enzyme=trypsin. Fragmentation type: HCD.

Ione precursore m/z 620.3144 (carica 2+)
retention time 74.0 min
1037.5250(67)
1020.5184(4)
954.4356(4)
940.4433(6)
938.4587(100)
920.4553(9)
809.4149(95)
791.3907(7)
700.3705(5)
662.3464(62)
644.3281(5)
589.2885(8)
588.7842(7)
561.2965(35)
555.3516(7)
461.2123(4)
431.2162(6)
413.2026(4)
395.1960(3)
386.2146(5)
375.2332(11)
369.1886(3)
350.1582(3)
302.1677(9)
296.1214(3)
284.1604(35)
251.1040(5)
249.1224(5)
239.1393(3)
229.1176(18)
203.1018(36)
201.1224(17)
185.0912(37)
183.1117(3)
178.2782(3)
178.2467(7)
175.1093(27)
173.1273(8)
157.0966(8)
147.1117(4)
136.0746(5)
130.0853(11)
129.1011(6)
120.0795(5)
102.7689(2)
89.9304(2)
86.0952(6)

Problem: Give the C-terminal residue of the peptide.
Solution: It is arginine (R).

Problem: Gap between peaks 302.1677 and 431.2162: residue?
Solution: It works out to 129.0485, which fits glutamate (E) (residue mass 129.0426).

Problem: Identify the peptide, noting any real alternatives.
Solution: TTVEFTGESLR (confidence 99%)

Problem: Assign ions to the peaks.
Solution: 375.2332 (y3) | 561.2965 (y5) | 662.3464 (y6) | 809.4149 (y7) | 938.4587 (y8) | 1037.5250 (y9) | 203.1018 (b2) | 302.1677 (b3) | 431.2162 (b4) | 644.3281 (y6-H2O) | 791.3907 (y7-H2O) | 920.4553 (y8-H2O) | 461.2123 (y8-NH3++) | 185.0912 (b2-H2O) | 284.1604 (b3-H2O) | 413.2026 (b4-H2O) | 175.1093 (a2) | 173.1273 (internal TV-CO) | 183.1117 (internal TV-H2O) | 201.1224 (internal TV) | 229.1176 (internal VE) | 249.1224 (internal FT) | 86.0952 (imm. L/I) | 120.0795 (imm. F)

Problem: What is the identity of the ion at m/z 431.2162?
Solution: The ion at m/z 431.2162 is b4, corresponding to the first 4 residues (TTVE), charge 1+.

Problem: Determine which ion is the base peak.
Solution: The signal at m/z 938.4587 is annotated y8: the last 8 residues (EFTGESLR), charge 1+.

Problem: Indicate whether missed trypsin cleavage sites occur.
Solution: No site was missed.